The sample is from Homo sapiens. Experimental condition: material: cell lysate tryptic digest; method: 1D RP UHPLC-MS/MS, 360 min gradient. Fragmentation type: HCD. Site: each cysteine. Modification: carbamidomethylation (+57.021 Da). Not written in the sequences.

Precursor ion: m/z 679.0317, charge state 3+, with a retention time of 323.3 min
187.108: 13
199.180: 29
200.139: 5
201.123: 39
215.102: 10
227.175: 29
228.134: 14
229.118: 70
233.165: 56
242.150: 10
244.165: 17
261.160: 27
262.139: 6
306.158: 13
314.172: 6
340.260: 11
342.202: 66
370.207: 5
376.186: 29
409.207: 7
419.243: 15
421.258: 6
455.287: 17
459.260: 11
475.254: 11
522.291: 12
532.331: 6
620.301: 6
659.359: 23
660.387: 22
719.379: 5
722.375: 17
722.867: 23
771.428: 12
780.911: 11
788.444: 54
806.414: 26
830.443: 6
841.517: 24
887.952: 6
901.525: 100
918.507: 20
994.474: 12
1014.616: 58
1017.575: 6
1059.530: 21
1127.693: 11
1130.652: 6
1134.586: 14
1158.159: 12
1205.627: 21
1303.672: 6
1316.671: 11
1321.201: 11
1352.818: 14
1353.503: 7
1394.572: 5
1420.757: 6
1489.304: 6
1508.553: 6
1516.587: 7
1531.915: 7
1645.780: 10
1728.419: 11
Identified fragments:
  262.139 y_2 +DK
  409.207 y_3 +F
  522.291 y_4 +L
  806.414 y_6 +FH
  1134.586 y_9 +NTI
  1205.627 y_10 +A
  780.911 y_13(2+) +VQQ
  887.952 y_15(2+) +DV
  261.160 b_2 +FL
  376.186 b_3 +D
  475.254 b_4 +V
  830.443 b_7 +VQQ
  1316.671 y_11-NH3
  722.375 y_12-H2O(2+)
  722.867 y_12-NH3(2+)
  233.165 a_2
  314.172 internal DVV
Suggested sequence: FLDVVQQANTIFHLFDK
Estimated confidence: almost certain
Formula: C96H143N23O26; Calculated mass: 2034.0575 Da; Backbone bonds with an ion: 9 of 16; Taxon: Homo sapiens; Neutral mass: 2034.073 Da
Probably co-isolated: DLLILQQLLMR, charge 2, m/z 678.41; its peaks: b_2 229.118, y_2 306.158, b_3 342.202, y_3 419.243, b_4 455.287, y_5 660.387, y_6 788.444, y_7 901.525, y_8 1014.616, y_9 1127.693